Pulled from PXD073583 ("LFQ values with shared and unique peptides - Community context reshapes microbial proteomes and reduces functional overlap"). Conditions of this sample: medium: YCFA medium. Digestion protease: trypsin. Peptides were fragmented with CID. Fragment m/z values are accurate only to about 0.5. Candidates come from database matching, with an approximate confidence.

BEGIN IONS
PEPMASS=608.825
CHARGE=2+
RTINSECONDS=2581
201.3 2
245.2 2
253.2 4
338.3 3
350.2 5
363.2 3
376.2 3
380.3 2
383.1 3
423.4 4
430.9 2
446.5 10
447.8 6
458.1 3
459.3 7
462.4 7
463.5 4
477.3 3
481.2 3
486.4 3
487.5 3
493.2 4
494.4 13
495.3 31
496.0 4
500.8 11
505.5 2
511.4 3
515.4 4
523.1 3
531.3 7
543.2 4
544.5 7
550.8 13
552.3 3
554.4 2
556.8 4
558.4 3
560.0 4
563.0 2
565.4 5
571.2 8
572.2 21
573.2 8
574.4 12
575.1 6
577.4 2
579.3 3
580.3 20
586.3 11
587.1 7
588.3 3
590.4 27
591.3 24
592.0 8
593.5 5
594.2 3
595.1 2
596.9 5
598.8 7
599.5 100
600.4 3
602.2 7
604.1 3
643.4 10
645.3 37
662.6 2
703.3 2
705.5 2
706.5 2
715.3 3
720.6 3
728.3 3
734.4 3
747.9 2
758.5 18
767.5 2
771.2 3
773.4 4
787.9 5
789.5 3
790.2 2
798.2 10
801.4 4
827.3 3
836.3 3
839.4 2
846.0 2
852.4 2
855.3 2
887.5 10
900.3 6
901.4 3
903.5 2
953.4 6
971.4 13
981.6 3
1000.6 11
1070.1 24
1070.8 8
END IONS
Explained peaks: 446.5 y4 | 574.4 y5 +Q | 645.3 y6 +A | 758.5 y7 +I | 887.5 y8 +E | 1000.6 y9 +I | 500.8 y9++ | 459.3 b4 | 572.2 b5 +I | 643.4 b6 +A | 900.3 b8 +QE | 971.4 b9 +A | 1070.8 b10 +V | 599.5 precursor-H2O++ | 573.2 b5 iso1 | 901.4 b8 iso1
Proposed peptides: {"TDIEIAQEAVK": 0.99}
Mods: none | Molecular formula: C52H89N13O20 | Matched intensity: 39% | Backbone bonds with an ion: 9 of 10 | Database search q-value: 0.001 | Protein: Formate--tetrahydrofolate ligase (fhs, A0A1M5PPP1) | Protein positions: 3-13 | Neutral mass: 1215.635 Da | Residues whose order the peaks leave open: T1-D2